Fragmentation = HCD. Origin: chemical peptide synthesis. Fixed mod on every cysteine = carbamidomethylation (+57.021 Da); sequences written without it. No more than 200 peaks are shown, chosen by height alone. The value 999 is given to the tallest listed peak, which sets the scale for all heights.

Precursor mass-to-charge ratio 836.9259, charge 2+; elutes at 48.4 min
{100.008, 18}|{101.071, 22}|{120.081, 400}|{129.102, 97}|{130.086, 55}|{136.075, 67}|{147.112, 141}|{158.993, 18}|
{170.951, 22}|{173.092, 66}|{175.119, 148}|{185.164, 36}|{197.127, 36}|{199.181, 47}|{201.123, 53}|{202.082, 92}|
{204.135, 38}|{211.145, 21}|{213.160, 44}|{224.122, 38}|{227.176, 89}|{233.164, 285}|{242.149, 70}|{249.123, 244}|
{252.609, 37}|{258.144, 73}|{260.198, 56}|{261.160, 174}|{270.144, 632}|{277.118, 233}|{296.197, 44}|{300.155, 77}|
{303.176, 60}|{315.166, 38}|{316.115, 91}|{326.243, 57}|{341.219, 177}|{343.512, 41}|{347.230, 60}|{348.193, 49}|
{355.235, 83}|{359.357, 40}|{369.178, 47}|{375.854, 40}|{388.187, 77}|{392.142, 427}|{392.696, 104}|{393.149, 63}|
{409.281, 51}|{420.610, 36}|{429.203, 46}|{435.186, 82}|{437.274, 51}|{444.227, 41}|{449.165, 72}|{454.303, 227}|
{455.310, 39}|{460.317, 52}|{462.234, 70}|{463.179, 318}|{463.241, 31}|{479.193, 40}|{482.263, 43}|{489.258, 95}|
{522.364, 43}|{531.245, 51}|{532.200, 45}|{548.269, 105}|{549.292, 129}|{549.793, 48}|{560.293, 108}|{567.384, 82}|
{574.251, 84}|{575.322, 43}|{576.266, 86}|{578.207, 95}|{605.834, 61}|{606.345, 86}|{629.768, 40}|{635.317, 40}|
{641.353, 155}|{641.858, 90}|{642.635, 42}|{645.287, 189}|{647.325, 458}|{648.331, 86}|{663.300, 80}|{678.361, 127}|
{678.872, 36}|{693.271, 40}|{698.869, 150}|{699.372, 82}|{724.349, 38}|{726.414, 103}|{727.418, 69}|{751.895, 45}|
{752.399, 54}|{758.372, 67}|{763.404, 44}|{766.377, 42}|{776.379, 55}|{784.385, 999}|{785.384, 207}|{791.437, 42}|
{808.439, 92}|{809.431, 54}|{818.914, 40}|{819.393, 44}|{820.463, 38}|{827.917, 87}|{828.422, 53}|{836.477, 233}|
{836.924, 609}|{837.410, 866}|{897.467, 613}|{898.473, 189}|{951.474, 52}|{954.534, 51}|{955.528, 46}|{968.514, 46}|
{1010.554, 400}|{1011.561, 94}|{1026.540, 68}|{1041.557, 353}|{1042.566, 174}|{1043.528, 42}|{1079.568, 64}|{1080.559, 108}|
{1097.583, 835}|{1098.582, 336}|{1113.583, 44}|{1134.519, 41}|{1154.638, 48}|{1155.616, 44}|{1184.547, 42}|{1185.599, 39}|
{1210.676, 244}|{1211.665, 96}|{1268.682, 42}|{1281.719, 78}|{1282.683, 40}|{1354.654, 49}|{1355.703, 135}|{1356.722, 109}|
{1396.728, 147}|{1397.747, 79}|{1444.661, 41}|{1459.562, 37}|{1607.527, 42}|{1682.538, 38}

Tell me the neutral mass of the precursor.
Neutral mass: 1671.837 Da; formula: (m/z − 1.00728) × 2.

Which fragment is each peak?
y1 +R at 175.119 | y2 +Q at 303.176 | y3 +W at 489.258 | y4 +A at 560.293 | y5 +S at 647.325 | y6 +H at 784.385 | y7 +I at 897.467 | y8 +L at 1010.554 | y9 +S at 1097.583 | y9++ at 549.292 | y10 +L at 1210.676 | y10++ at 605.834 | y11 +A at 1281.719 | y11++ at 641.353 | y12 +D at 1396.728 | y12++ at 698.869 | y13++ +E at 763.404 | b2 +FE at 277.118 | b3 +D at 392.142 | b4 +A at 463.179 | b5 +L at 576.266 | b6 +S at 663.300 | b7 +L at 776.379 | b9 +IH at 1026.540 | y6-H2O at 766.377 | y9-H2O at 1079.568 | y9-NH3 at 1080.559 | b6-H2O at 645.287 | b7-H2O at 758.372 | b10-H2O++ at 548.269 | a2 at 249.123 | a4 at 435.186 | prec-H2O++ at 827.917 | prec++ at 836.924 | int(LI-CO) at 199.181 | int(LS) at 201.123 | int(LI) at 227.176 | int(DAL) at 300.155 | int(EDA) at 316.115 | imm Q at 101.071 | imm F at 120.081 | b3 iso1 at 393.149 | y9++ iso1 at 549.793 | y11++ iso1 at 641.858 | y5 iso1 at 648.331 | y12++ iso1 at 699.372 | y6 iso1 at 785.384 | prec-H2O++ iso1 at 828.422 | y7 iso1 at 898.473 | y8 iso1 at 1011.561 | y9 iso1 at 1098.582

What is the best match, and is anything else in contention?
FEDALSLIHSAWQR (prob. 0.99)

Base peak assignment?
m/z 784.385 corresponds to y6, i.e. the last 6 residues (HSAWQR), charge 1+.

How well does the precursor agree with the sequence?
The m/z should be 836.9257 in theory, so the error is +0.2 ppm.

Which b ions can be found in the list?
b2, b3, b4, b5, b6, b7 and b9.

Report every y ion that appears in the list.
y1, y2, y3, y4, y5, y6, y7, y8, y9, y10, y11, y12 and y13.